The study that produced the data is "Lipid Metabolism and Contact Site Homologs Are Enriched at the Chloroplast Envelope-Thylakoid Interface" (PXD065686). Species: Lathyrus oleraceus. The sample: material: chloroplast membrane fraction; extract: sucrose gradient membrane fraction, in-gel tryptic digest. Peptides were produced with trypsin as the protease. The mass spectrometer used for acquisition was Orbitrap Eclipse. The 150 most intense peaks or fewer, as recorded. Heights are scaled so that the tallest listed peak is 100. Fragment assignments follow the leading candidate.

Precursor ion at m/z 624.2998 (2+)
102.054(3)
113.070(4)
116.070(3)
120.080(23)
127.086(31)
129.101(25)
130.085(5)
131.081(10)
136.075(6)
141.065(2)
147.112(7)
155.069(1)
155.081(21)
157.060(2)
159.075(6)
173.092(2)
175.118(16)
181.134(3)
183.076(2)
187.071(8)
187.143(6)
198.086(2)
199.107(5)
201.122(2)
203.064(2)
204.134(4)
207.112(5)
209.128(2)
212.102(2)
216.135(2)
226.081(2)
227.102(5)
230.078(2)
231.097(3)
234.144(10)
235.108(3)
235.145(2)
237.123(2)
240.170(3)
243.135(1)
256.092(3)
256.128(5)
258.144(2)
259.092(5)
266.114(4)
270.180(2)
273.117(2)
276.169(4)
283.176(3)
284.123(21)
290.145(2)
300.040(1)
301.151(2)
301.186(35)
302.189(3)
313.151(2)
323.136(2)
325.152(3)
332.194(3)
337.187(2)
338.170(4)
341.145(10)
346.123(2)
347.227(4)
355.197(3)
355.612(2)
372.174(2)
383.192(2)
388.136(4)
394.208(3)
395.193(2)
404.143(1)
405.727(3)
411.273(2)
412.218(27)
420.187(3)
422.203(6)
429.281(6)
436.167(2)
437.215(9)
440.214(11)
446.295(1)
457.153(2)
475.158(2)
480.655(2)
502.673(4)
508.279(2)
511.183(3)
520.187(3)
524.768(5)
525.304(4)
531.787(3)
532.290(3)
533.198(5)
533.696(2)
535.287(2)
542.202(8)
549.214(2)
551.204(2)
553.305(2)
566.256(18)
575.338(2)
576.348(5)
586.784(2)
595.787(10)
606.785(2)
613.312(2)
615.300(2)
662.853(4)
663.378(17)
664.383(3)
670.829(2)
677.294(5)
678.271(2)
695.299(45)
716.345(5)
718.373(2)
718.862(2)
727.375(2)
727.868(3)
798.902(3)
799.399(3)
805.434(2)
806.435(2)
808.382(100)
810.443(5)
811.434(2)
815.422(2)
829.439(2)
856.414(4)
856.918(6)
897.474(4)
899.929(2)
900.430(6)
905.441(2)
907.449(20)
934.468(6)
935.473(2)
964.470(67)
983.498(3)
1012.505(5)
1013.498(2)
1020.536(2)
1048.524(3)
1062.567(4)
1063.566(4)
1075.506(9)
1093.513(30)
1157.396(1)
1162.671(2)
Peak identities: 175.118 = y1 +R; 290.145 = y2 +D; 437.215 = y3 +F; 566.256 = y4 +E; 695.299 = y5 +E; 808.382 = y6 +I; 907.449 = y7 +V; 964.470 = y8 +G; 1093.513 = y9 +E; 595.787 = y10^2+ +P; 155.081 = b2 +GP; 284.123 = b3 +E; 341.145 = b4 +G; 440.214 = b5 +V; 273.117 = y2-17; 420.187 = y3-17; 677.294 = y5-18; 678.271 = y5-17; 1075.506 = y9-18; 586.784 = y10-18^2+; 266.114 = b3-18; 323.136 = b4-18; 422.203 = b5-18; 535.287 = b6-18; 127.086 = a2; 256.128 = a3; 313.151 = a4; 412.218 = a5; 159.075 = internal-EG-28; 187.071 = internal-EG; 199.107 = internal-PE-28; 227.102 = internal-PE; 231.097 = internal-EE-28; 243.135 = internal-IE; 259.092 = internal-EE; 270.180 = internal-GVI; 372.174 = internal-IEE; 383.192 = internal-PEGV; 102.054 = imm(E); 120.080 = imm(F)
Matches:
1) GPEGVIEEFDR | 99%
Mods: none; Molecular formula: C54H82N14O20; Calculated mass: 1246.5830 Da; Bonds covered: 10 of 10; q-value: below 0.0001; Protein match: Protein TIC 100 (KIW84_057159, A0A9D4X3G5); Residues: 176-186; Precursor neutral mass: 1246.585 Da; Stretches of unproven order: none